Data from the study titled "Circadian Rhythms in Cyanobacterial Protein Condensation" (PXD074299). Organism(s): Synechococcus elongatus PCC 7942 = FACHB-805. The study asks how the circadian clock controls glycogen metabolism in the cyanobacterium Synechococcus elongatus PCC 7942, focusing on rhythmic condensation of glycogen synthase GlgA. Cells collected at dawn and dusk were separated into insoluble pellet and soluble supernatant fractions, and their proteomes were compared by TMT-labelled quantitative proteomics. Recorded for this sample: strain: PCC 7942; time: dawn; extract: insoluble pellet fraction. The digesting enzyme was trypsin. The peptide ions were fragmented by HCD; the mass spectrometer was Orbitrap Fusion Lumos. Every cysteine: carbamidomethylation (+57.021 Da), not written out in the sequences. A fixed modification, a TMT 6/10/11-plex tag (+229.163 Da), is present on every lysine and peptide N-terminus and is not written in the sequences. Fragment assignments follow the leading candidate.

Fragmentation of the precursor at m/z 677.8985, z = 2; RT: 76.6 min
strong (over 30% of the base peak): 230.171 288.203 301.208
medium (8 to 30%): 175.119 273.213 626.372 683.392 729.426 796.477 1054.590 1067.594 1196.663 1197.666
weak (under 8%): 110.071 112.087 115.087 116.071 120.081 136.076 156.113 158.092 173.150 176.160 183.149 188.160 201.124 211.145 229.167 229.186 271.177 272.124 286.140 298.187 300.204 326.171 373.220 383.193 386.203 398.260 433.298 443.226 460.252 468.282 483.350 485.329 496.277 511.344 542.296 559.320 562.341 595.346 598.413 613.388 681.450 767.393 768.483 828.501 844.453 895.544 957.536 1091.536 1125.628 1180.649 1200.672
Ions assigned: y_1 +R (175.119), y_2 +I (288.203), y_4 +GD (460.252), y_5 +V (559.320), y_7 +GL (729.426), y_8 +N(deam) (844.453), y_9 +I (957.536), y_10 +P (1054.590), b_1 +A (301.208), b_2 +P (398.260), b_3 +I (511.344), b_4 +N(deam) (626.372), b_5 +G (683.392), b_6 +L (796.477), b_7 +V (895.544), b_9 +GD (1067.594), y_1-NH3 (158.092), y_2-NH3 (271.177), y_3-NH3 (386.203), y_4-NH3 (443.226), y_5-NH3 (542.296), a_1 (273.213), a_3 (483.350), a_6 (768.483), int PI-CO (183.149), int PI (211.145), int VGD (272.124), int IN(deam)G (286.140), int PIN(deam) (326.171), int PIN(deam)G (383.193), int PIN(deam)GL (496.277), int PIN(deam)GLV (595.346), immonium R-NH3 (112.087), intact tag (230.171)
Putative peptide: APIN(deam)GLVGDIR
Reliability: 99%
Lower-ranked matches: -
Modified residues: deamidation on N4
Elemental formula: C57[13C]4H104N15[15N]O18
Monoisotopic mass: 1353.7819 Da
Explained intensity: 80%
Bonds covered: 9 of 10
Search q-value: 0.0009